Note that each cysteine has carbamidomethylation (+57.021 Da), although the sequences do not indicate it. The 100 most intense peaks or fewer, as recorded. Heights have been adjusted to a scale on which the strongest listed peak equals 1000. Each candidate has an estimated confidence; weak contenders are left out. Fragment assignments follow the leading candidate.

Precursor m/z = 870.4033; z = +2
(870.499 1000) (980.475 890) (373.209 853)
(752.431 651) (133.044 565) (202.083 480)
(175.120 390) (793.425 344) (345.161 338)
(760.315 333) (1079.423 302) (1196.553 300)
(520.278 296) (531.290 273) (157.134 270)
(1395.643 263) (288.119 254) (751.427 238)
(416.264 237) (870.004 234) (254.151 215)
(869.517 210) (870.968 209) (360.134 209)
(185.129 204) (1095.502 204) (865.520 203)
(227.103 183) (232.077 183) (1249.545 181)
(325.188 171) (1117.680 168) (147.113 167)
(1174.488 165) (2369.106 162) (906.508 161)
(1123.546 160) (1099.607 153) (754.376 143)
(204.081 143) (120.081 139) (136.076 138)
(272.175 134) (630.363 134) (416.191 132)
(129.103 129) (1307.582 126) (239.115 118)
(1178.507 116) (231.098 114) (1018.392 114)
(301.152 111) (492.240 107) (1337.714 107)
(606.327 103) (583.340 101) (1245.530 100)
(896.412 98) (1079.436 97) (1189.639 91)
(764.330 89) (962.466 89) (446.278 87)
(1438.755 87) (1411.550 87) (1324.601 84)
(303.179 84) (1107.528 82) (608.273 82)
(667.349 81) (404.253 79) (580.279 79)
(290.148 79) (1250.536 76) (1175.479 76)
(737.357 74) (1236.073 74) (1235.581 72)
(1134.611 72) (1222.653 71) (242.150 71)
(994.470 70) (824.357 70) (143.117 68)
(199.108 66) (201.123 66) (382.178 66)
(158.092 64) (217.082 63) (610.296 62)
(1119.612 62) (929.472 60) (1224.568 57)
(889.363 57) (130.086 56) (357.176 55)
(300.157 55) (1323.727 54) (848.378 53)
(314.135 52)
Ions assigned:
* 147.113 = y1 +K
* 373.209 = y3 +PE
* 520.278 = y4 +F
* 667.349 = y5 +F
* 754.376 = y6 +S
* 980.475 = y8 +PE
* 1095.502 = y9 +D
* 1196.553 = y10 +T
* 1324.601 = y11 +Q
* 1395.643 = y12 +A
* 185.129 = b2 +AL
* 345.161 = b3 +C
* 416.191 = b4 +A
* 129.103 = y1-H2O
* 130.086 = y1-NH3
* 737.357 = y6-NH3
* 962.466 = y8-H2O
* 1307.582 = y11-NH3
* 157.134 = a2
* 301.152 = internal-AQT
* 314.135 = internal-TDP
* 360.134 = internal-CAQ
* 382.178 = internal-SFF
* 608.273 = internal-PESFF
* 120.081 = imm. F
* 133.044 = imm. C(cam)
Interpretation: ALCAQTDPESFFPEK
How sure: firm, 99%
Modifications: only the fixed ones; Theoretical neutral mass: 1738.7872 Da; Mass error: +2.8 ppm; Explained intensity: 34%; Backbone bonds with an ion: 11 of 14; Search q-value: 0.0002; Residues whose order the peaks leave open: A1-L2, P8-E9, P13-E14

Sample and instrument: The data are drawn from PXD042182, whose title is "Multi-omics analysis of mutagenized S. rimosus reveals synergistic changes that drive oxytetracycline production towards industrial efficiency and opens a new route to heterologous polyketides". The origin of the sample is Streptomyces rimosus subsp. rimosus. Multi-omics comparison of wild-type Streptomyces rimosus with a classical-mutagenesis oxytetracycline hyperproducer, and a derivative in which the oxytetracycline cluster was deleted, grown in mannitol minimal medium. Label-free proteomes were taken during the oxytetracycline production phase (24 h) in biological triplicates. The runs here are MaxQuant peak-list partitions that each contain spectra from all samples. Conditions of this sample: material: cells. The peptides result from digestion with trypsin. Mass spectrometer used: Q Exactive HF. Where isotope peaks gave a fragment's charge, it was converted to its singly charged m/z.